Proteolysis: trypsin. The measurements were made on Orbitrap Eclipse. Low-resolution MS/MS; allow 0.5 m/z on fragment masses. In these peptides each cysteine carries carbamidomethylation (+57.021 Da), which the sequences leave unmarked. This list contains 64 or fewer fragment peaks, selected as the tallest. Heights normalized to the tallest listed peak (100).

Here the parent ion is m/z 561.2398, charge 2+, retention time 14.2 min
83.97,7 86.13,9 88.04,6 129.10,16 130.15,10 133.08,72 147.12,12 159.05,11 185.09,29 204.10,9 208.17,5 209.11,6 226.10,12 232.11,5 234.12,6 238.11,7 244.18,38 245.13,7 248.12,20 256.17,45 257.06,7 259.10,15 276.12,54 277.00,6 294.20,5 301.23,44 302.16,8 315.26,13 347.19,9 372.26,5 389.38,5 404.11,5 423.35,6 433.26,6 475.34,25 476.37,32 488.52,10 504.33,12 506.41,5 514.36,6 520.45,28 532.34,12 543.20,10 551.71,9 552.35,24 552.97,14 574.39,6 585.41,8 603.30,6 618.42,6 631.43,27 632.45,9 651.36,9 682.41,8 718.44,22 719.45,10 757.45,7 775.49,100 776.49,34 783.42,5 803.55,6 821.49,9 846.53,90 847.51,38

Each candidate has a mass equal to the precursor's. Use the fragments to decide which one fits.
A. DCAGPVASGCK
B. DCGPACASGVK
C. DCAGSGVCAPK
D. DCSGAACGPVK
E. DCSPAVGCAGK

Answer: C

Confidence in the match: almost certain
Ions assigned: a1 at 88.04; y1-H2O at 129.10; y1 at 147.12; y2 at 244.18; a2 at 248.12; b2 at 276.12; y3 at 315.26; b3 at 347.19; b4 at 404.11; y4 at 475.34; precursor-H2O++ at 552.35; y5 at 574.39; y6 at 631.43; y6 isotope at 632.45; y7 at 718.44; y7 isotope at 719.45; y8-H2O at 757.45; y8 at 775.49; y8 isotope at 776.49; y9 at 846.53; y9 isotope at 847.51